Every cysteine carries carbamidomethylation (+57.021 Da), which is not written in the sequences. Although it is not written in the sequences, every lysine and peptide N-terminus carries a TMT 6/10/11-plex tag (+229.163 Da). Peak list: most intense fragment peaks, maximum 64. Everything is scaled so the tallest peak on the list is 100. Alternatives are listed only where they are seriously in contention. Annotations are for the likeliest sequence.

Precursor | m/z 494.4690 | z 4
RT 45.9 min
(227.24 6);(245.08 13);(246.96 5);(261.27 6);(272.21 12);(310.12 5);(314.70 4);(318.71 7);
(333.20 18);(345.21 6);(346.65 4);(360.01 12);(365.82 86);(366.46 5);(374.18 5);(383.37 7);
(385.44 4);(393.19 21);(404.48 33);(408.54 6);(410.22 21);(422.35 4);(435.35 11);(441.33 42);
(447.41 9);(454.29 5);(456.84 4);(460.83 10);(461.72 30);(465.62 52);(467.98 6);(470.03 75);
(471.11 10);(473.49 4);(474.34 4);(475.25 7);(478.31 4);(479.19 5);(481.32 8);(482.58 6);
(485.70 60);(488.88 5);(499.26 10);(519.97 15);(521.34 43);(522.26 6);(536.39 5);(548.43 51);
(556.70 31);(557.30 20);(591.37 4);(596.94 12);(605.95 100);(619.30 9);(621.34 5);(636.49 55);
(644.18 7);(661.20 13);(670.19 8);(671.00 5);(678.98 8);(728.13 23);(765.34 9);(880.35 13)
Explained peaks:
y2	272.21
y9^3	365.82
y3	385.44
b1	393.19
y10^3	404.48
y7-98^2	422.35
y11^3	447.41
y4-98	454.29
parent-98^4	470.03
y12^3	485.70
y9-98^2	499.26
y8^2	519.97
b2	521.34
b2+i	522.26
y9^2	548.43
y5-98	591.37
y10-18^2	596.94
y10^2	605.95
b3-17	619.30
y11-98^2	621.34
b3	636.49
y12-98^2	678.98
y12^2	728.13
b4	765.34
b5	880.35
Peptide: YQDEDGPHDHS(ph)LPR
Chance of being right: 99%
Other candidates: n/a
Mods: phosphorylation on S11
Elemental formula: C78[13C]4H121N23[15N]O31P
Calculated monoisotopic mass: 1973.8472 Da
Precursor mass error: -0.1 ppm
Bond coverage: 8 of 13
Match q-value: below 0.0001
Source protein: Disks large homolog 2 (Dlg2, Q91XM9)
Taxon: Mus musculus
Observed mass: 1973.847 Da
Stretches of unproven order: P7-S11, P13-R14

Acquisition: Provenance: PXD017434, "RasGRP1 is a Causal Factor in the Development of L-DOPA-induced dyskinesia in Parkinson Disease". Source organism: Mus musculus. Sample details: material: striatum; treatment: L-DOPA; extract: phosphopeptide enrichment (Fe-NTA). Digestion protease: trypsin. Spectra from Orbitrap Fusion, fragmentation method CID. Fragment masses are of low resolution, good to about 0.5 m/z.